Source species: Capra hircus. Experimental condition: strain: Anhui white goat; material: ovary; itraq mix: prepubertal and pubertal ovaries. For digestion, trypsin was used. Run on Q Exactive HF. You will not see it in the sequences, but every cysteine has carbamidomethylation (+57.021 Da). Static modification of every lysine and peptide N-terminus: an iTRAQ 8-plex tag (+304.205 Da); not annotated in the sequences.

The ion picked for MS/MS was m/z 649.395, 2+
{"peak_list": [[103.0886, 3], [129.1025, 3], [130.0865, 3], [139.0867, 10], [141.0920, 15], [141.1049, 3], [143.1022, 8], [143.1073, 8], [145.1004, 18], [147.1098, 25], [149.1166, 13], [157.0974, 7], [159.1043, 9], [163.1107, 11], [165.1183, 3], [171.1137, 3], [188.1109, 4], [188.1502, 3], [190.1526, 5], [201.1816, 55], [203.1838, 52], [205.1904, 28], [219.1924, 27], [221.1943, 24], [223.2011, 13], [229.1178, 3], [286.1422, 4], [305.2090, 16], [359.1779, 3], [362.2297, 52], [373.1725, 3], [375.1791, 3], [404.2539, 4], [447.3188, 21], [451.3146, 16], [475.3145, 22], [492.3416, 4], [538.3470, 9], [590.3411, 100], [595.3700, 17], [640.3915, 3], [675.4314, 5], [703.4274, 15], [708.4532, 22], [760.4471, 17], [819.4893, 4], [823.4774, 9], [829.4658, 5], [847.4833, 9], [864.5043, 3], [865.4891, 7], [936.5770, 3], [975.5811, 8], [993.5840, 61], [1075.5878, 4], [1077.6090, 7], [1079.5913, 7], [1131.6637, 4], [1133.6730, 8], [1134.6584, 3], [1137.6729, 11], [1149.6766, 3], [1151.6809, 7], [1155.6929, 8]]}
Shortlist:
1. GLDLGSK, fairly confident
Modifications: only the fixed ones; Formula: C43[13C]14H100N14[15N]2O17; Cleavages seen: 6 of 6
Annotated peaks:
tag ion 305.2090
b1 362.2297
int DLGS 373.1725
a2 447.3188
y1 451.3146
b2 475.3145
y2 538.3470
b3 590.3411
y3 595.3700
precursor-18^2+ 640.3915
a4 675.4314
b4 703.4274
y4 708.4532
b5 760.4471
y5 823.4774
b6-18 829.4658
b6 847.4833
y6 936.5770